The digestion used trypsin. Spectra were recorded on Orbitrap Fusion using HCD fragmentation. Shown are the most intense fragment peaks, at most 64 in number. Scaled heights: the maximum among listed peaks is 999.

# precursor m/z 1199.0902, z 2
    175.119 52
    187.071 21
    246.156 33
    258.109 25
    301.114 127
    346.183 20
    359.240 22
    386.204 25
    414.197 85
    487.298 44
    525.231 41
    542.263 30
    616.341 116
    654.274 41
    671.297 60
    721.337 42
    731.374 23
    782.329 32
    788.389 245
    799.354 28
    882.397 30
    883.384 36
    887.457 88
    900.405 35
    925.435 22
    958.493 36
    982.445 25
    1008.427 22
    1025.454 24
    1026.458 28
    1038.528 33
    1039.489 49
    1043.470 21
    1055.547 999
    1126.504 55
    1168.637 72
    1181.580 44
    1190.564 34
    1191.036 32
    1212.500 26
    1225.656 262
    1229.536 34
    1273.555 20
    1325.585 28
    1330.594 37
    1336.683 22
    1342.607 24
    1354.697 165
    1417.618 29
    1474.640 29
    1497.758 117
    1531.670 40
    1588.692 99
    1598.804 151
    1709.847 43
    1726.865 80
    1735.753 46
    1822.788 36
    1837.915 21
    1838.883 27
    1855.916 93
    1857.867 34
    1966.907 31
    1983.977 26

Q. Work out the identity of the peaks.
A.
175.119  y1
187.071  b2
246.156  y2
258.109  int. QE
301.114  b3
359.240  y3
386.204  a4
414.197  b4
487.298  y4
525.231  b5-NH3
542.263  b5
616.341  y5
654.274  b6-NH3
671.297  b6
731.374  y6
782.329  b7-NH3
788.389  y7
799.354  b7
882.397  b8-H2O
883.384  b8-NH3
887.457  y8
900.405  b8
958.493  y9
1025.454  b9-H2O
1026.458  b9-H2O M+1
1038.528  y10-NH3
1043.470  b9
1055.547  y10
1168.637  y11
1190.564  precursor-NH3++
1212.500  b11-NH3
1225.656  y12
1229.536  b11
1325.585  b12-NH3
1336.683  y13-H2O
1342.607  b12
1354.697  y13
1497.758  y14
1598.804  y15
1709.847  y16-NH3
1726.865  y16
1837.915  y17-H2O
1838.883  y17-NH3
1855.916  y17
1983.977  y18

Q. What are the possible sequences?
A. DANLQEQTE(+14.02)EGLPAVGDEQLAR (0.90)

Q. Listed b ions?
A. b2, b3, b4, b5, b6, b7, b8, b9, b11 and b12.

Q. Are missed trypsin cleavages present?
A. Zero.